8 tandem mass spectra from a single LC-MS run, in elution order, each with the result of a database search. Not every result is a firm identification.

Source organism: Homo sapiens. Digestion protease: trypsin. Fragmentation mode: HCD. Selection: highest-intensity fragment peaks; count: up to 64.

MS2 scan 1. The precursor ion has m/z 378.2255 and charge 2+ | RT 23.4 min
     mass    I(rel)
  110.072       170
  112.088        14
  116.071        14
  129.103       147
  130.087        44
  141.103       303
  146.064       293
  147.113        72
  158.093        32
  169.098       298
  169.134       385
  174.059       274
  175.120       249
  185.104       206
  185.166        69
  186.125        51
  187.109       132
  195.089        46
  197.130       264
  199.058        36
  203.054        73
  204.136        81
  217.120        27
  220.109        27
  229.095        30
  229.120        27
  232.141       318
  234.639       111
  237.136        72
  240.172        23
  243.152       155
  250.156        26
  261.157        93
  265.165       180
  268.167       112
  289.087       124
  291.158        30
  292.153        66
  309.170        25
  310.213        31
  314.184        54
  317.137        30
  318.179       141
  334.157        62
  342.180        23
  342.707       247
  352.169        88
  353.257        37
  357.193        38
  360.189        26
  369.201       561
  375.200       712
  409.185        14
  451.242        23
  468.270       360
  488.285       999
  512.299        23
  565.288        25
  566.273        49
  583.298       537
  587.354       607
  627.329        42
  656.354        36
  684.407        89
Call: APVIGGGGK (prob. 0.99)
Modifications: none | Protein match: Centrosomal protein of 76 kDa (CEP76, Q8TAP6) | Protein positions: 351-359 | Protein's organism: Homo sapiens
Interpreted peaks: y1 (147.113); y2 (204.136); y3 (261.157); y4 (318.179); y5 (375.200); y6 (488.285); y7 (587.354); y8 (684.407); y8++ (342.707); b2 (169.098); b3 (268.167); y1-H2O (129.103); y1-NH3 (130.087); y2-H2O (186.125); y2-NH3 (187.109); b3-H2O (250.156); a2 (141.103); a3 (240.172); int PV-CO (169.134); int PV (197.130); int GGGG (229.095); int PVI (310.213)

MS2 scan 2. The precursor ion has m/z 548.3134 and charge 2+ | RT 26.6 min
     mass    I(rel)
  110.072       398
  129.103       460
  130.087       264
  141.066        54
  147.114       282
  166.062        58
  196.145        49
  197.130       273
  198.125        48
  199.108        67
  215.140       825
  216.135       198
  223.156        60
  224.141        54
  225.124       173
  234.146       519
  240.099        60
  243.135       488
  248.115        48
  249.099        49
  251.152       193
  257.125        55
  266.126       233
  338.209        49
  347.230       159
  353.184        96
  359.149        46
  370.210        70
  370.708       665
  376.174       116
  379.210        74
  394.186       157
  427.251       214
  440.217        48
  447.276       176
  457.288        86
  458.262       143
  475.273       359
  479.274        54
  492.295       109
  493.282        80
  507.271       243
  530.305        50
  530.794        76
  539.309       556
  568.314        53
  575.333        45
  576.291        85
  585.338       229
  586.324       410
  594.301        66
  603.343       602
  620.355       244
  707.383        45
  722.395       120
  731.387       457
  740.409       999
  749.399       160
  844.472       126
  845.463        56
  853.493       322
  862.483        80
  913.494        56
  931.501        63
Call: Q(deam)LIHQQLSK (prob. 0.99)
Modifications: deamidation on Q1 | Protein match: Centrosomal protein of 76 kDa (CEP76, Q8TAP6) | Protein positions: 13-21 | Protein's organism: Homo sapiens
Interpreted peaks: y1 (147.114); y2 (234.146); y3 (347.230); y6 (740.409); y6++ (370.708); y7 (853.493); y7++ (427.251); b2 (243.135); b4 (493.282); b6 (749.399); b7 (862.483); y1-H2O (129.103); y1-NH3 (130.087); y2-H2O (216.135); y4-NH3 (458.262); y5-H2O (585.338); y5-NH3 (586.324); y6-H2O (722.395); b2-H2O (225.124); b3-H2O (338.209); b4-H2O (475.273); b6-H2O (731.387); b7-H2O (844.472); b7-NH3 (845.463); b8-H2O (931.501); a2 (215.140); prec-H2O++ (539.309); int IH-CO (223.156); int IH (251.152); int QQ (257.125); int HQ (266.126); int QQL (370.210); int IHQ (379.210); int HQQ (394.186); int LIHQ (492.295); int IHQQ (507.271); imm(H) (110.072)

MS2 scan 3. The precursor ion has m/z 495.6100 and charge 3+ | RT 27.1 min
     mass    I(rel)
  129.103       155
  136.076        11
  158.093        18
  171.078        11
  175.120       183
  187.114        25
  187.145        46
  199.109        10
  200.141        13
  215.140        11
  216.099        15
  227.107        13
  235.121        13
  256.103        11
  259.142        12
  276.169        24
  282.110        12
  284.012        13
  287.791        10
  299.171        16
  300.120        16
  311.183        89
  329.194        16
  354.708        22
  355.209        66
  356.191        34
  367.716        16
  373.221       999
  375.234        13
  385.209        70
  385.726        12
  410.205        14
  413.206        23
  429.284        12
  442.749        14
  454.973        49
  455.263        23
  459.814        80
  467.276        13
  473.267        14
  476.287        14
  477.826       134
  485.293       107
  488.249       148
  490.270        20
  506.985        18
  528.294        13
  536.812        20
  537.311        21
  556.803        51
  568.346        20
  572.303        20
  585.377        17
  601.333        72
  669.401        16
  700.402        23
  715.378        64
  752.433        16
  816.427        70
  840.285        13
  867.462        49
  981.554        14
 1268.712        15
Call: (pyro)-QSTLKKTNIDPTR (prob. 0.99)
Modifications: cyclisation to pyroglutamate on the N-terminus | Protein match: Centrosomal protein of 76 kDa (CEP76, Q8TAP6) | Protein positions: 93-105 | Protein's organism: Homo sapiens
Interpreted peaks: y1 (175.120); y2 (276.169); y3 (373.221); y3++ (187.114); y4 (488.249); y5 (601.333); y6 (715.378); y7 (816.427); y9++ (536.812); b3 (300.120); b4 (413.206); b6 (669.401); b7++ (385.726); b8++ (442.749); b10++ (556.803); y1-NH3 (158.093); y2-NH3 (259.142); y3-H2O (355.209); y3-NH3 (356.191); y9-NH3++ (528.294); b3-H2O (282.110); b7-H2O (752.433); b8-NH3 (867.462); a2 (171.078); a4 (385.209); int TL-CO (187.145); int PT (199.109); int TL (215.140); int TN (216.099); y9++ M+1 (537.311)

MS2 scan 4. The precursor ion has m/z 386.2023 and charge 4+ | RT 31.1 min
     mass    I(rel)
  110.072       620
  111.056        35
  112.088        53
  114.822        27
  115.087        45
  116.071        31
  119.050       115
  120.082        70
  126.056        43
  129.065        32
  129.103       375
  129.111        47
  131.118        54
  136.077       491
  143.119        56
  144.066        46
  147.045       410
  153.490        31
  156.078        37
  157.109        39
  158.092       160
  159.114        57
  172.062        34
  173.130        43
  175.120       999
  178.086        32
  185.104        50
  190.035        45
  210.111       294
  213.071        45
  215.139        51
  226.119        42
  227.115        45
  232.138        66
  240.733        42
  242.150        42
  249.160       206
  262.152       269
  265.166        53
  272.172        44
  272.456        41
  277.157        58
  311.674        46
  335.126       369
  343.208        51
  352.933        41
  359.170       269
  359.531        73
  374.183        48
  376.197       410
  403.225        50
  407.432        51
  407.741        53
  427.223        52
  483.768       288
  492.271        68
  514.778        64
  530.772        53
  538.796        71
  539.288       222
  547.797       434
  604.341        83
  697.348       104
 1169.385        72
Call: (ac)-EYLQIRPSHNSR (prob. 0.99)
Modifications: acetylation on the N-terminus | Protein match: Centrosomal protein of 76 kDa (CEP76, Q8TAP6) | Protein positions: 293-304 | Protein's organism: Homo sapiens
Interpreted peaks: y1 (175.120); y2 (262.152); y3 (376.197); y6 (697.348); y7++ (427.223); y8++ (483.768); y9++ (547.797); y10++ (604.341); y10+++ (403.225); b1 (172.062); b2 (335.126); y1-H2O (157.109); y1-NH3 (158.092); y3-NH3 (359.170); y9-H2O++ (538.796); y9-NH3++ (539.288); a1 (144.066); int LQ (242.150); int YL-CO (249.160); int YL (277.157); imm(H) (110.072); imm(R-NH3) (112.088); imm(Y) (136.077)

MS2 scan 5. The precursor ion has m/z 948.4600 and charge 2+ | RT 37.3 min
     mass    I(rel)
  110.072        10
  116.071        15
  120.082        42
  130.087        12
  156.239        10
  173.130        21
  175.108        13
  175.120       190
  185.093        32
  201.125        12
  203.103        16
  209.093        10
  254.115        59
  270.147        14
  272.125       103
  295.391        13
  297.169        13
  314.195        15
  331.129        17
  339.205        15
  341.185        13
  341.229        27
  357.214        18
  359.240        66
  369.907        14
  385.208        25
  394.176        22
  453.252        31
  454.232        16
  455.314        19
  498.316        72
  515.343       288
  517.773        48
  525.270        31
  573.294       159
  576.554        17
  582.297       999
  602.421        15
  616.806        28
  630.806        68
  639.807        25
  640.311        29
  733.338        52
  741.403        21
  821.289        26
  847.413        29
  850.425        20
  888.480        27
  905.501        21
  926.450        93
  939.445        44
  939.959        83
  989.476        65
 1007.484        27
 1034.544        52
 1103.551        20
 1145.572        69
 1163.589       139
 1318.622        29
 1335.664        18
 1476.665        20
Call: TTSISAGN(deam)EEFQDAIRR (prob. 0.90)
Modifications: deamidation on N8 | Protein match: Centrosomal protein of 76 kDa (CEP76, Q8TAP6) | Protein positions: 569-585 | Protein's organism: Homo sapiens
Interpreted peaks: y1 (175.120); y4 (515.343); y7 (905.501); y8 (1034.544); y8++ (517.773); y9 (1163.589); y9++ (582.297); y10++ (639.807); y15++ (847.413); b2 (203.103); b8 (733.338); y2-NH3 (314.195); y4-NH3 (498.316); y6-NH3 (741.403); y7-NH3 (888.480); y9-H2O (1145.572); y9-H2O++ (573.294); y10-H2O++ (630.806); y11-NH3 (1318.622); y13-NH3 (1476.665); b2-H2O (185.093); b3-H2O (272.125); b4-H2O (385.208); a2 (175.108); prec-H2O++ (939.445); prec-NH3++ (939.959); int SI-CO (173.130); int SI (201.125); int SAGN(deam) (331.129); int AIR (341.229); imm(F) (120.082); y10++ M+1 (640.311)

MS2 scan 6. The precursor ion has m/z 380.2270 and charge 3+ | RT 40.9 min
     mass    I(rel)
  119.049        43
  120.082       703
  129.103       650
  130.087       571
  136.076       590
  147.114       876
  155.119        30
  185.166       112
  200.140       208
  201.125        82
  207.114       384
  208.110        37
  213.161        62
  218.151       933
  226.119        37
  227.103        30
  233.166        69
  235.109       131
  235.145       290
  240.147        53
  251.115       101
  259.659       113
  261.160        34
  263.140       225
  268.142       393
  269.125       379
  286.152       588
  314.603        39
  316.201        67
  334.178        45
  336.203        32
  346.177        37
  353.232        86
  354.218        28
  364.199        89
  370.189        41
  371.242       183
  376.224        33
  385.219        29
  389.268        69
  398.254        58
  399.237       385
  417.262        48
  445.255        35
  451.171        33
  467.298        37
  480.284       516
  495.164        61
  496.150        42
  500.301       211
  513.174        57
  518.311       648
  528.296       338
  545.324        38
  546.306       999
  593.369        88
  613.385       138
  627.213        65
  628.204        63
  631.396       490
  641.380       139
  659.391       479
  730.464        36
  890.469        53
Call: ERLFLVYAK (prob. 0.99)
Modifications: none | Protein match: Centrosomal protein of 76 kDa (CEP76, Q8TAP6) | Protein positions: 280-288 | Protein's organism: Homo sapiens
Interpreted peaks: y1 (147.114); y2 (218.151); y4 (480.284); y5 (593.369); b2 (286.152); b3 (399.237); b4 (546.306); b5 (659.391); y1-H2O (129.103); y1-NH3 (130.087); y2-H2O (200.140); y2-NH3 (201.125); b2-H2O (268.142); b2-NH3 (269.125); b4-H2O (528.296); b5-H2O (641.380); a3 (371.242); a4 (518.311); a5 (631.396); int LV-CO (185.166); int YA-CO (207.114); int LV (213.161); int LF-CO (233.166); int YA (235.109); int VY-CO (235.145); int LF (261.160); int VY (263.140); int VYA (334.178); int LVY (376.224); int RLF (417.262); imm(F) (120.082); imm(Y) (136.076)

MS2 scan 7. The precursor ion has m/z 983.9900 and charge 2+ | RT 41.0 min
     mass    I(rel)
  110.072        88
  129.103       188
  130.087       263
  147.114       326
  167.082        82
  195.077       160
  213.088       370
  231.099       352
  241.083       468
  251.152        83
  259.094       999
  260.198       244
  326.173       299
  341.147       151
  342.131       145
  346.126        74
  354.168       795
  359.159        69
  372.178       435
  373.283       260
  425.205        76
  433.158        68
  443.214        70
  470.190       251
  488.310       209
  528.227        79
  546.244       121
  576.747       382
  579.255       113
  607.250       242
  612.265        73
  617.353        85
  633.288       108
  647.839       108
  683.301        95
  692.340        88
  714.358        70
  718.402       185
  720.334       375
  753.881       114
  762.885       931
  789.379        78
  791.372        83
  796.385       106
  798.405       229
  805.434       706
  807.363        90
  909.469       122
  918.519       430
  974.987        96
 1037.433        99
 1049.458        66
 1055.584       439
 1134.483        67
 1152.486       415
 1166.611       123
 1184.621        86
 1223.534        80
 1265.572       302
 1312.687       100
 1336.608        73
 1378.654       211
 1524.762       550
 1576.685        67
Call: EELAPDQQ(deam)HLSTEDLIK (prob. 0.80); EELAPDQ(deam)QHLSTEDLIK (prob. 0.15)
Protein match: Centrosomal protein of 76 kDa (CEP76, Q8TAP6) | Protein positions: 38-54 | Protein's organism: Homo sapiens
Interpreted peaks, taking the likeliest candidate: y1 (147.114); y2 (260.198); y3 (373.283); y4 (488.310); y5 (617.353); y6 (718.402); y7 (805.434); y8 (918.519); y9 (1055.584); y10 (1184.621); y11 (1312.687); y12++ (714.358); y13 (1524.762); y13++ (762.885); y14++ (798.405); b2 (259.094); b3 (372.178); b4 (443.214); b9 (1049.458); y1-H2O (129.103); y1-NH3 (130.087); y10-H2O (1166.611); y11-H2O++ (647.839); y13-H2O++ (753.881); b2-H2O (241.083); b3-H2O (354.168); b4-H2O (425.205); b14-H2O (1576.685); a2 (231.099); prec-H2O++ (974.987); int PD (213.088); int HL (251.152); int PDQ (341.147); int TED (346.126); int STED (433.158); int PDQQ(deam) (470.190); int PDQQ(deam)H (607.250); int PDQQ(deam)HL (720.334); imm(H) (110.072)

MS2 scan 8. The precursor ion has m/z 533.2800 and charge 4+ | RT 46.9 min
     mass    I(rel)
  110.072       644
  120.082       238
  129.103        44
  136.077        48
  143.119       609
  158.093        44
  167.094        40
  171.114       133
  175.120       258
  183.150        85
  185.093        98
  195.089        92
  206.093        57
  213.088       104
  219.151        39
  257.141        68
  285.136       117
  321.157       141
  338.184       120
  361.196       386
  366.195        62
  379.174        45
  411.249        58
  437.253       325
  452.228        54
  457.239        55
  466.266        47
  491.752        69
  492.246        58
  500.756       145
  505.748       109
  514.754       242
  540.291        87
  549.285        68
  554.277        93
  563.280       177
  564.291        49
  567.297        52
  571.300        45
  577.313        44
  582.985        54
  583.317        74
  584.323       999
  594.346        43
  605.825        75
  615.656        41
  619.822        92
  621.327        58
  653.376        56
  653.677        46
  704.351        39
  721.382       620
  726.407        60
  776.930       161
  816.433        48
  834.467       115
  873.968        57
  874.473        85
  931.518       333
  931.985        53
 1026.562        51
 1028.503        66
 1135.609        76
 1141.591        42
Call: (ac)-AVPDGHTFKGFPIHFVYR (prob. 0.90)
Modifications: acetylation on the N-terminus | Protein match: Centrosomal protein of 76 kDa (CEP76, Q8TAP6) | Protein positions: 586-603 | Protein's organism: Homo sapiens
Interpreted peaks: y1 (175.120); y2 (338.184); y3 (437.253); y4 (584.323); y5 (721.382); y5++ (361.196); y6 (834.467); y7 (931.518); y7++ (466.266); y9 (1135.609); y1-NH3 (158.093); y2-NH3 (321.157); y4-NH3 (567.297); y5-NH3 (704.351); y13-NH3++ (816.433); int GH-CO (167.094); int PD-CO (185.093); int GH (195.089); int PD (213.088); int HF-CO (257.141); int HF (285.136); int PIHFV (594.346); imm(H) (110.072); imm(F) (120.082); imm(Y) (136.077)